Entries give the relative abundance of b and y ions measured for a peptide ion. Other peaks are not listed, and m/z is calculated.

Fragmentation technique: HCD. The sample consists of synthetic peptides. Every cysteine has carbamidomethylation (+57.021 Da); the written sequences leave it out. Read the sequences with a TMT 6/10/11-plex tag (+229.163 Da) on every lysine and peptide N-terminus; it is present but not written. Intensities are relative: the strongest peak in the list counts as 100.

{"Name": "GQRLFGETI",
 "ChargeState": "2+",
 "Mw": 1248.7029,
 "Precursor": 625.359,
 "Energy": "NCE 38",
 "moz": [132.102,233.150,287.192,342.721,415.250,416.256,444.766,509.288,559.811,571.351,684.435,831.504,835.467,888.525,963.526,1017.568,1118.616],
 "rel_int": [23,67,10,10,12,19,15,100,45,9,3,5,4,4,5,12,4],
 "assignment": ["y1","y2","b1","b4^2","b2","b5^2","b6^2","b7^2","b8^2","b3","b4","b5","y7","b6","y8","b7","b8"]}

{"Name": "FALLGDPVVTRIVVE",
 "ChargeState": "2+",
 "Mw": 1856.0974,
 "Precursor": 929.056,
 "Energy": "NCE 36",
 "moz": [247.129,377.239,448.276,561.360,615.382,674.444,699.919,716.430,731.465,756.461,805.995,815.499,846.492,855.529,943.545,1011.620,1042.613,1126.647,1141.682,1183.668,1296.752,1409.836,1480.873],
 "rel_int": [1,26,33,34,3,16,7,3,6,3,11,3,69,7,1,100,7,2,3,8,5,3,3],
 "assignment": ["y2","b1","b2","b3","y5","b4","b11^2","y6","b5","b12^2","b13^2","y7","b6","b14^2","b7","y9","b8","y10","b9","y11","y12","y13","y14"]}

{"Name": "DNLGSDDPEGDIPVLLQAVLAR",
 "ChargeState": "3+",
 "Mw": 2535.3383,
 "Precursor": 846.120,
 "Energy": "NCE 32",
 "moz": [175.119,246.156,345.197,359.240,458.309,459.240,529.346,540.350,572.324,629.346,657.404,716.378,770.488,831.405,883.572,946.432,982.641,1079.693,1172.527,1344.575,1364.826,1457.659],
 "rel_int": [4,5,3,7,5,4,9,19,10,5,15,5,17,15,18,69,5,100,4,39,2,14],
 "assignment": ["y1","y2","b1","y3","y4","b2","y5","y10^2","b3","b4","y6","b5","y7","b6","y8","b7","y9","y10","b9","b11","y13","b12"]}

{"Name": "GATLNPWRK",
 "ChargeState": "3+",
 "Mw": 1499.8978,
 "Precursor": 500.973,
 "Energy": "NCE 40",
 "moz": [266.692,287.192,358.229,376.276,408.258,459.276,465.280,521.822,532.377,563.322,572.345,607.864,686.403,783.456,815.509,929.552,969.536],
 "rel_int": [2,17,39,84,20,100,4,6,5,7,92,5,78,2,7,3,2],
 "assignment": ["y2^2","b1","b2","y1","y4^2","b3","y5^2","y6^2","y2","b8^2","y7^2","y8^2","b5","b6","y4","y5","b7"]}

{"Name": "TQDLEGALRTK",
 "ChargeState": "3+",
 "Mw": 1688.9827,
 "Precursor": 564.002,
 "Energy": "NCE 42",
 "moz": [317.216,331.218,373.758,376.276,409.276,437.787,459.276,477.323,502.309,558.851,574.303,607.341,680.393,687.387,816.430,873.452,944.489,1003.610,1057.573,1116.694,1231.721],
 "rel_int": [2,16,4,29,1,52,14,49,9,55,100,6,14,25,16,25,14,6,5,2,2],
 "assignment": ["y3^2","b1","y4^2","y1","y5^2","y6^2","b2","y2","y7^2","y8^2","b3","b9^2","y10^2","b4","b5","b6","b7","y7","b8","y8","y9"]}

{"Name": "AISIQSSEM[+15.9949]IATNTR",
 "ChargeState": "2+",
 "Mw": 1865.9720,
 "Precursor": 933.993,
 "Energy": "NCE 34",
 "moz": [175.119,276.167,301.207,390.210,414.291,491.257,501.323,562.294,614.407,675.378,742.466,822.414,829.498,916.530,1045.573,1125.521,1192.608,1253.579,1453.695],
 "rel_int": [24,8,100,12,65,9,57,14,30,10,29,2,13,7,13,2,2,2,3],
 "assignment": ["y1","y2","b1","y3","b2","y4","b3","y5","b4","y6","b5","y7","b6","b7","b8","y10","b9","y11","y13"]}

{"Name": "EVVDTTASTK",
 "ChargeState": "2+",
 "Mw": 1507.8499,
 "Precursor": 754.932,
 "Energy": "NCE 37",
 "moz": [359.213,376.276,458.281,477.323,557.350,564.355,635.393,672.377,736.440,773.424,837.488,874.472,945.509,952.515,1032.541,1051.583,1133.589,1150.652],
 "rel_int": [100,43,67,22,35,34,25,79,20,14,53,15,12,31,11,27,5,15],
 "assignment": ["b1","y1","b2","y2","b3","y3","y4","b4","y5","b5","y6","b6","b7","y7","b8","y8","b9","y9"]}

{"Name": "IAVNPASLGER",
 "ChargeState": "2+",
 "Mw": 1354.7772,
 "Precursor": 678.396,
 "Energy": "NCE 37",
 "moz": [175.119,304.162,343.254,361.183,414.291,474.267,513.360,561.299,627.403,632.336,724.456,729.389,795.493,843.432,882.525,942.500,1013.537,1052.630],
 "rel_int": [68,3,76,9,77,8,50,9,100,5,5,50,17,36,21,30,84,5],
 "assignment": ["y1","y2","b1","y3","b2","y4","b3","y5","b4","y6","b5","y7","b6","y8","b7","y9","y10","b9"]}

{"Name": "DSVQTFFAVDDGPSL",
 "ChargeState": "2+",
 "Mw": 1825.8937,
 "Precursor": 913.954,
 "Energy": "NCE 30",
 "moz": [316.187,345.197,373.208,531.298,603.262,659.356,760.404,907.472,1054.541,1125.578,1224.646,1339.673,1454.700,1511.722],
 "rel_int": [100,16,29,22,26,35,38,62,62,65,58,21,33,27],
 "assignment": ["y3","b1","y4","b3","y6","b4","b5","b6","b7","b8","b9","b10","b11","b12"]}

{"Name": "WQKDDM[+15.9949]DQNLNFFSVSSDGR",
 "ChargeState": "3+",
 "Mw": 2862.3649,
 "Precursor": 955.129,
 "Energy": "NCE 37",
 "moz": [175.119,232.140,347.167,416.250,434.199,451.287,508.800,521.231,544.308,566.314,620.300,639.831,697.345,707.332,761.374,818.396,854.400,874.938,931.959,1001.469,1005.493,1016.593,1115.512,1131.620,1228.596,1342.639,1470.697],
 "rel_int": [13,100,4,13,5,5,37,18,9,72,9,2,16,25,5,13,35,3,5,15,2,4,19,6,7,5,5],
 "assignment": ["y1","y2","y3","b1","y4","b3^2","b4^2","y5","b2","b5^2","y6","b6^2","b7^2","y7","b8^2","b9^2","y8","b10^2","b11^2","y9","b12^2","b4","y10","b5","y11","y12","y13"]}